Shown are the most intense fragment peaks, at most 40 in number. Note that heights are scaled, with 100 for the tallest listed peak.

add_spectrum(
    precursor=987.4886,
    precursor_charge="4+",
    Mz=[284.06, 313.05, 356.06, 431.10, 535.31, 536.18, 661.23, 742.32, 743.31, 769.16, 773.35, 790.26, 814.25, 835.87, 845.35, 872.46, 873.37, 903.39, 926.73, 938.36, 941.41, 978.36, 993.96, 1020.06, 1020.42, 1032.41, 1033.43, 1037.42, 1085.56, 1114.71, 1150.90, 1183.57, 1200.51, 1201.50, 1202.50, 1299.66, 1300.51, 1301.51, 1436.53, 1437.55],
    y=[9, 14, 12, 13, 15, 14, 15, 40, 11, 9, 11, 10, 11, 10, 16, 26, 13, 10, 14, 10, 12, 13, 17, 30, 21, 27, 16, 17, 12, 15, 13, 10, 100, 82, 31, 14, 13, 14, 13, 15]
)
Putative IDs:
* AIQLHPLVC[Carbamidomethyl]PAFNADFDGDQMAVHVPLSLESQAEAR [0.90]
Mods: carbamidomethylation on C9 | Chemical formula: C173H268N48O54S2 | Cleavages seen: 10 of 35 | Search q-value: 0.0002 | Source protein: DNA-directed RNA polymerase subunit gamma (rpoC1, Q110H2) | Position in protein: 452-487
Peak labels: y_6 at 661.23; y_7 +E at 790.26; y_8 +L at 903.39; y_12 at 1299.66; y_13 +H at 1436.53; y_21++ at 1150.90; b_3 +AIQ at 313.05; b_7 at 773.35; b_8 +V at 872.46; b_9 +C[Carbamidomethyl] at 1032.41; b_11-NH3 or y_11-NH3 at 1183.57; y_11 or b_11 at 1200.51; b_8 iso1 at 873.37; b_9 iso1 at 1033.43

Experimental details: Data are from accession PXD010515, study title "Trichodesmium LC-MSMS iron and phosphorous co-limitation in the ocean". Origin (species): Trichodesmium erythraeum IMS101. Recorded for this sample: strain: IMS101. The peptides result from digestion with trypsin. Spectra from Orbitrap Fusion. Expect fragment mass errors of up to 0.5 m/z.